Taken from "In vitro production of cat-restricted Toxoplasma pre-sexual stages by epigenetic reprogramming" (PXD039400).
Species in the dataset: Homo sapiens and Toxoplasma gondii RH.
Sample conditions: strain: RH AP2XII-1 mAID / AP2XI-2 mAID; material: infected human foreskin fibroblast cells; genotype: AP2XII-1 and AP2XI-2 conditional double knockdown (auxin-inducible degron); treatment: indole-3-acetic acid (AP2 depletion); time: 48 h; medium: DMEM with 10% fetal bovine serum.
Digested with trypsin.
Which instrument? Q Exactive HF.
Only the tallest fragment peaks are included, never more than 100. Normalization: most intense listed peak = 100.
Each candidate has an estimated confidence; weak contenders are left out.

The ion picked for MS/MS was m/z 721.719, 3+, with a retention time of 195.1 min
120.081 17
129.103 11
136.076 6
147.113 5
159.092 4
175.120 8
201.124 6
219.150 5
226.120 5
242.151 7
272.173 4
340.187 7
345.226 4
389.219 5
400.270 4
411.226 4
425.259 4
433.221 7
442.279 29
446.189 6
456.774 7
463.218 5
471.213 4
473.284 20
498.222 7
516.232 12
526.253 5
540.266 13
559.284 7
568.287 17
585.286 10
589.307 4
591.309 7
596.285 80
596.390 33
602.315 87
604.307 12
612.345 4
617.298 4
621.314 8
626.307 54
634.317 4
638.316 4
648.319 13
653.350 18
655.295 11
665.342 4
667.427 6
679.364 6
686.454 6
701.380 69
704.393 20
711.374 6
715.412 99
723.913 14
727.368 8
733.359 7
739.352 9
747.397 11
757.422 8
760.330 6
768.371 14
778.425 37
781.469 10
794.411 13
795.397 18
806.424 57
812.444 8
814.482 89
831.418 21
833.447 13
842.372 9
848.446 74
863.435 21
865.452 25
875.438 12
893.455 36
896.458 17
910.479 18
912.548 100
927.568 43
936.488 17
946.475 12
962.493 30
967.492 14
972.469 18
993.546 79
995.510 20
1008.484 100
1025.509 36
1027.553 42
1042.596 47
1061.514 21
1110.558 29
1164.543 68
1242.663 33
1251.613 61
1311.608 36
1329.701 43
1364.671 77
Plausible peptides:
1. REFYPLSDKDPELAELLK - very high, 99%
Modifications: none; Precursor neutral mass: 2162.135 Da
Labelled peaks:
120.081 → Imm-F
129.103 → y1-H2O
136.076 → Imm-Y
147.113 → y1
340.187 → int. PEL
411.226 → int. PELA
433.221 → b3
446.189 → int. SDKD
456.774 → y8++
540.266 → int. PELAE
568.287 → a4
596.285 → b4
617.298 → b10-H2O++
626.307 → b10++
653.350 → int. PELAEL
679.364 → y12++
686.454 → y6
739.352 → b12++
778.425 → a6
806.424 → b6
831.418 → b14++
875.438 → b7-H2O
893.455 → b7
912.548 → y8
995.510 → y17-NH3++
1008.484 → b8
1251.613 → b10
Probably mixed in: LSAEDLVLEGAGLR (2+, m/z 721.90): y1 175.120, b2 201.124, y3 345.226, y5 473.284, b5 516.232, y7 715.412, y8 814.482, y9 927.568, y10 1042.596, y13 1329.701